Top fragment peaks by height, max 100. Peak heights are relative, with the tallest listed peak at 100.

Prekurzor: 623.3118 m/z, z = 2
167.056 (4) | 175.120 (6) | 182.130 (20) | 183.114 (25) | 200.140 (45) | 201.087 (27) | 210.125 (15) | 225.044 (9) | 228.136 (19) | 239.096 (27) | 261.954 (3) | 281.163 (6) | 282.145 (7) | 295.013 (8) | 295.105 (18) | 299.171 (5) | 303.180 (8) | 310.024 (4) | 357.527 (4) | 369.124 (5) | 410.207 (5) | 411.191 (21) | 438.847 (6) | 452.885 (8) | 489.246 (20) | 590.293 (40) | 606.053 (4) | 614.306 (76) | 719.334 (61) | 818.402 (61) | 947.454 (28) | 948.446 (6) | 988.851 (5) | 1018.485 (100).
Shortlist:
1. QVAEVETGEQR	99%
Modified residues: none; Calculated mass: 1244.5997 Da; Mass error: +7.5 ppm; Bonds covered: 8 of 10; Taxon: Homo sapiens; Order not fixed by the main ion series: Q1-V2, G8-E9
Labelled peaks:
y1	175.12
a2	200.14
internal AE	201.09
b2-H2O	210.13
b2	228.14
b3-H2O	281.16
b3-NH3	282.15
b3	299.17
y2	303.18
b4-H2O	410.21
b4-NH3	411.19
y4	489.25
y5	590.29
parent-H2O²⁺	614.31
y6	719.33
y7	818.40
y8	947.45
y9	1018.49

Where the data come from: Sample source (organism): Homo sapiens. For these spectra the fragmentation method was HCD.